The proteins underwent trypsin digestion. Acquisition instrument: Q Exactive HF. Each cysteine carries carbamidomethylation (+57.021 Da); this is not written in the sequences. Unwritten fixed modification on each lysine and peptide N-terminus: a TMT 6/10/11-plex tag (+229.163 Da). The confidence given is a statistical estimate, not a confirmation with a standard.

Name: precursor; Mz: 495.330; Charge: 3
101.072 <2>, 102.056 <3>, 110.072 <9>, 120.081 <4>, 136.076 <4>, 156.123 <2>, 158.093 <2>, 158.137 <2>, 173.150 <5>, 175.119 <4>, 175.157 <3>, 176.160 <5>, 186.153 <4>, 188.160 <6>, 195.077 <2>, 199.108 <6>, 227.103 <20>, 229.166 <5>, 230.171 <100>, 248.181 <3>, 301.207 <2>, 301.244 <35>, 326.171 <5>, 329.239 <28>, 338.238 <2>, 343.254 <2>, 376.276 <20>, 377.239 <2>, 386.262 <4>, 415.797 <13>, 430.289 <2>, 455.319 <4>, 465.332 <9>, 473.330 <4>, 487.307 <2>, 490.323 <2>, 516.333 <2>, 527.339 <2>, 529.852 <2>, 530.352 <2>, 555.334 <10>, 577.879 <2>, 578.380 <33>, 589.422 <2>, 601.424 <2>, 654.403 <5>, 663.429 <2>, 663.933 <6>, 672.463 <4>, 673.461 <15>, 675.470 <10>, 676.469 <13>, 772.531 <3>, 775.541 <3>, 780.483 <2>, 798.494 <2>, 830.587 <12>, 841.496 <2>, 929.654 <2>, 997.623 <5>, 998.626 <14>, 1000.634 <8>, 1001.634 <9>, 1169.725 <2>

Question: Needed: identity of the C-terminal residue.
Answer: Lysine, symbol K.

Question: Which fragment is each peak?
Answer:
immonium E 102.056
intact tag 230.171
a(1) 301.244
int(PEV) 326.171
b(1) 329.239
y(1) 376.276
y(3)^2+ 415.797
y(4)^2+ 465.332
a(3) 527.339
y(5)^2+ 529.852
y(5)^2+ M+1 530.352
b(3) 555.334
y(6)^2+ 578.380
b(4) 654.403
int(PEVPK) 780.483
y(3) 830.587
y(4) 929.654

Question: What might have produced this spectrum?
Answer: VPEVPKK [90%]